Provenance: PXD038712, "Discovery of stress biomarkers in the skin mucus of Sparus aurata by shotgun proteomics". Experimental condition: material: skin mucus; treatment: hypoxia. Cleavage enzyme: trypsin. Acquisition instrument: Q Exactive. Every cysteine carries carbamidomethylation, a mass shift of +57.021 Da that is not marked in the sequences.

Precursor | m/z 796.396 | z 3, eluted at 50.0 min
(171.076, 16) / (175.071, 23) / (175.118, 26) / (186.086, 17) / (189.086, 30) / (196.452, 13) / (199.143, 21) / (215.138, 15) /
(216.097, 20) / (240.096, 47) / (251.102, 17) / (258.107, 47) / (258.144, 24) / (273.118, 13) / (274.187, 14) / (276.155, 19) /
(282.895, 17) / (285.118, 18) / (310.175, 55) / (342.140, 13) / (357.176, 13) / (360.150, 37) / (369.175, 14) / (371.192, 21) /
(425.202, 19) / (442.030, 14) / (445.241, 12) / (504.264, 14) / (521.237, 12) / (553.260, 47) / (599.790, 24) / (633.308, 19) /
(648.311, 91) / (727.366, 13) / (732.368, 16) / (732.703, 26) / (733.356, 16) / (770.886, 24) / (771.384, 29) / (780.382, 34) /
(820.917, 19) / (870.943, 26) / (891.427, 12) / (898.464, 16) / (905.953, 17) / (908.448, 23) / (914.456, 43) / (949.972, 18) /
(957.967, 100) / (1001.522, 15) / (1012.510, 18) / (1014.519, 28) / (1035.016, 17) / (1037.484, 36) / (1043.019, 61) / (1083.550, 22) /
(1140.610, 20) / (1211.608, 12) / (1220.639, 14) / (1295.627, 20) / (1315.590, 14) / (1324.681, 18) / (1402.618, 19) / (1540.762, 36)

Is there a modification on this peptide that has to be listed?
Negative.

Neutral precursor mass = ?
Computed: 2386.166 Da. Method: (m/z − 1.00728) × 3.

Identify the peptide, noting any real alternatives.
1. SSQGLSSTVSELQANHKEEVEK (confidence 99%)

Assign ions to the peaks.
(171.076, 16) n/a / (175.071, 23) b2 / (175.118, 26) n/a / (186.086, 17) n/a / (189.086, 30) n/a / (196.452, 13) n/a / (199.143, 21) n/a / (215.138, 15) n/a /
(216.097, 20) n/a / (240.096, 47) n/a / (251.102, 17) n/a / (258.107, 47) n/a / (258.144, 24) y2-H2O / (273.118, 13) internal SQG / (274.187, 14) n/a / (276.155, 19) y2 /
(282.895, 17) n/a / (285.118, 18) b3-H2O / (310.175, 55) n/a / (342.140, 13) b4-H2O / (357.176, 13) n/a / (360.150, 37) b4 / (369.175, 14) n/a / (371.192, 21) internal ELQ /
(425.202, 19) n/a / (442.030, 14) n/a / (445.241, 12) n/a / (504.264, 14) y4 / (521.237, 12) n/a / (553.260, 47) n/a / (599.790, 24) n/a / (633.308, 19) y5 /
(648.311, 91) n/a / (727.366, 13) y12++ / (732.368, 16) n/a / (732.703, 26) n/a / (733.356, 16) n/a / (770.886, 24) y13++ / (771.384, 29) y13++ 13C / (780.382, 34) n/a /
(820.917, 19) n/a / (870.943, 26) y15++ / (891.427, 12) n/a / (898.464, 16) y7 / (905.953, 17) y16-NH3++ / (908.448, 23) n/a / (914.456, 43) y16++ / (949.972, 18) n/a /
(957.967, 100) y17++ / (1001.522, 15) n/a / (1012.510, 18) y8 / (1014.519, 28) y18++ / (1035.016, 17) n/a / (1037.484, 36) n/a / (1043.019, 61) y19++ / (1083.550, 22) y9 /
(1140.610, 20) n/a / (1211.608, 12) y10 / (1220.639, 14) n/a / (1295.627, 20) n/a / (1315.590, 14) n/a / (1324.681, 18) y11 / (1402.618, 19) n/a / (1540.762, 36) y13

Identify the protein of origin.
Golgin A4 (GOLGA4, A0A671YR02), residues 1022 to 1043.